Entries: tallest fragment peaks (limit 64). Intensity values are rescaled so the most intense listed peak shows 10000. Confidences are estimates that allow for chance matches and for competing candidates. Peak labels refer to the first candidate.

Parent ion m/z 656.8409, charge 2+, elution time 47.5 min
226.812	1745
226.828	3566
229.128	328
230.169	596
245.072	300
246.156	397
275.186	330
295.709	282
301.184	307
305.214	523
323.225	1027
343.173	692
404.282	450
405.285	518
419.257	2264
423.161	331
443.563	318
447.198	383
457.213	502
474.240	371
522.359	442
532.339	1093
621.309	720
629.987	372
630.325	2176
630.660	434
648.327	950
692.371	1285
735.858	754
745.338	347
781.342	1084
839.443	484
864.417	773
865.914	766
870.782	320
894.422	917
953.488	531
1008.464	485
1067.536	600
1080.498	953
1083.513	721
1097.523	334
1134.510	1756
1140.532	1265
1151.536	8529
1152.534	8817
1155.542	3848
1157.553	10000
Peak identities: y(2) +AR 246.156 | y(4) +NN 474.240 | y(5) +F 621.309 | y(6) +C[Carbamidomethyl] 781.342 | y(7) +I 894.422 | b(1) +[TMTpro]-N 419.257 | b(2) +I 532.339 | b(3) +C[Carbamidomethyl] 692.371 | b(4) +F 839.443 | b(5) +N 953.488 | b(6) +N 1067.536 | y(2)-NH3 229.128 | y(3)-NH3 343.173 | y(4)-NH3 457.213 | prec-NH3 2+ 648.327 | whole tag 305.214
Interpretation: [TMTpro]-NIC[Carbamidomethyl]FNNAR
Confidence in the match: confident
Alternative assignments: nothing close
Mods: a TMTpro tag on the N-terminus and carbamidomethylation on C3; Molecular formula: C49[13C]7H90N16[15N]2O16S; Calculated mass: 1311.6678 Da; Cleavages seen: 6 of 7; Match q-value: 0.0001; Residues whose order the peaks leave open: A7-R8

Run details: For digestion, trypsin was used. Note that the instrument was Orbitrap Fusion Lumos.